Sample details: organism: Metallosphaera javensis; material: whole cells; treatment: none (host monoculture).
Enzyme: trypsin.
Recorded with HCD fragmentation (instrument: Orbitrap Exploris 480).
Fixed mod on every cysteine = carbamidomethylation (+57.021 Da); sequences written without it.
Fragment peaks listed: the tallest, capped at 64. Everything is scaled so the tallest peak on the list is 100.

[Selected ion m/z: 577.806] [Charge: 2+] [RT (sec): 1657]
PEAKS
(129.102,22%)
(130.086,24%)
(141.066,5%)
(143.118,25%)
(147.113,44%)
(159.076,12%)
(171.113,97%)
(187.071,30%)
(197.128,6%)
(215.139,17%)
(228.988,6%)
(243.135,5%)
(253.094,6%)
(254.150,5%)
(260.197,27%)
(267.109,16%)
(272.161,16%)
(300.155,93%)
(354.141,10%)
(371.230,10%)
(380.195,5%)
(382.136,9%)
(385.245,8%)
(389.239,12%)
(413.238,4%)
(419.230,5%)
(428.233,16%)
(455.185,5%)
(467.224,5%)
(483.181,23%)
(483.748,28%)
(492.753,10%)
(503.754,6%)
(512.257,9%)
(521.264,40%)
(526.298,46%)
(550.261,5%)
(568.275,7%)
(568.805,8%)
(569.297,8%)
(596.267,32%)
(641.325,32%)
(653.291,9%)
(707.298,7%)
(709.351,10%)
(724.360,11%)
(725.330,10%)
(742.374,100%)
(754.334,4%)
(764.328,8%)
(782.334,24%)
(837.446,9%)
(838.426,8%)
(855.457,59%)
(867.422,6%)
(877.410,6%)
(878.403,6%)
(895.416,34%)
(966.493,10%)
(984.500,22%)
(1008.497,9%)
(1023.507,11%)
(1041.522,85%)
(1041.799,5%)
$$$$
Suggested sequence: LGELTDHELK (99%)
Chemical formula: C50H83N13O18
Monoisotopic mass: 1153.5979 Da
Cleavages seen: 9 of 9
Order taken from the database: none
Peak labels: y1 147.113, y2 260.197, y3 389.239, y4 526.298, y5 641.325, y6 742.374, y7 855.457, y7^2+ 428.233, y8 984.500, y8^2+ 492.753, y9 1041.522, y9^2+ 521.264, b2 171.113, b3 300.155, b4 413.238, b8 895.416, b9 1008.497, y1-H2O 129.102, y1-NH3 130.086, y3-H2O 371.230, y6-H2O 724.360, y7-H2O 837.446, y7-NH3 838.426, y7-H2O^2+ 419.230, y8-H2O 966.493, y8-H2O^2+ 483.748, y9-H2O 1023.507, y9-H2O^2+ 512.257, b8-H2O 877.410, a2 143.118, a3 272.161, a4 385.245, a8 867.422, prec-H2O^2+ 568.805, prec-NH3^2+ 569.297, int GE-CO 159.076, int GE 187.071, int LT-H2O 197.128, int LT 215.139, int EL 243.135, int DH 253.094, int HE 267.109, int TDH 354.141, int HEL 380.195, int DHE 382.136, int LTDH 467.224, int TDHE 483.181